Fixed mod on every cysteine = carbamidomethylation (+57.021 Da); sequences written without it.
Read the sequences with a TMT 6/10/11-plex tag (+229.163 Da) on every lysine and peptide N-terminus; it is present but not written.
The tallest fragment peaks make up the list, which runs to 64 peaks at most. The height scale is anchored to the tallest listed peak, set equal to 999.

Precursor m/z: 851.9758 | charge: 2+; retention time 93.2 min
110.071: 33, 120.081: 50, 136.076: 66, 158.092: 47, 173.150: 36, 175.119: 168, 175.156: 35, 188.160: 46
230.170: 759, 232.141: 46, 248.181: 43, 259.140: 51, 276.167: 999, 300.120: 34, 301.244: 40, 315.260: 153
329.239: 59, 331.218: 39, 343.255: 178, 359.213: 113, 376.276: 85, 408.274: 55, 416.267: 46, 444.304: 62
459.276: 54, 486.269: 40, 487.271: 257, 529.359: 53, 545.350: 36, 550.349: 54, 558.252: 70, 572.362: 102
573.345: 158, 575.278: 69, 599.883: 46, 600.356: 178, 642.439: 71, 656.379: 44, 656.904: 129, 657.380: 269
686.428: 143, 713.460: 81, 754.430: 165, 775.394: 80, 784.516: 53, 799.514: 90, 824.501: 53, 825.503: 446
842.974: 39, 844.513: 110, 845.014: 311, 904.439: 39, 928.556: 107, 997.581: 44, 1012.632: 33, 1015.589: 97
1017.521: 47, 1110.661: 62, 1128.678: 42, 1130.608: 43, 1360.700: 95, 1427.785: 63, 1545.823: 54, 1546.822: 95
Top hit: ITELLESLPSDTR, probability 99%
PTMs: only the fixed ones
Formula: C71[13C]4H128N17[15N]O26
Calculated monoisotopic mass: 1701.9352 Da
Matched intensity: 52%
Cleavages seen: 10 of 12
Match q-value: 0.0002
Source protein: Serpin family G member 1 (SERPING1, A0A8P0NZC4)
Protein positions: 402-414
Organism: Canis lupus
Observed mass: 1701.937 Da
Residues whose order the peaks leave open: P9-D11
Peak identities:
m/z 158.092: y1-NH3
m/z 175.119: y1
m/z 230.170: whole tag
m/z 259.140: y2-NH3
m/z 276.167: y2
m/z 300.120: internal-PSD
m/z 315.260: a1
m/z 343.255: b1
m/z 444.304: b2
m/z 545.350: a3
m/z 558.252: y5-NH3
m/z 573.345: b3
m/z 575.278: y5
m/z 686.428: b4
m/z 775.394: y7
m/z 799.514: b5
m/z 842.974: p-H2O^2
m/z 904.439: y8
m/z 928.556: b6
m/z 997.581: b7-H2O
m/z 1015.589: b7
m/z 1017.521: y9
m/z 1110.661: b8-H2O
m/z 1128.678: b8
m/z 1130.608: y10
m/z 1360.700: y12
m/z 1427.785: b11

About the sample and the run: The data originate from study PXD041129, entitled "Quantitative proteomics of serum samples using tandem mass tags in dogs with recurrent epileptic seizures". The biological material was derived from Canis lupus. The sample: material: serum. Enzyme used for proteolysis: trypsin. The instrument used was Q Exactive.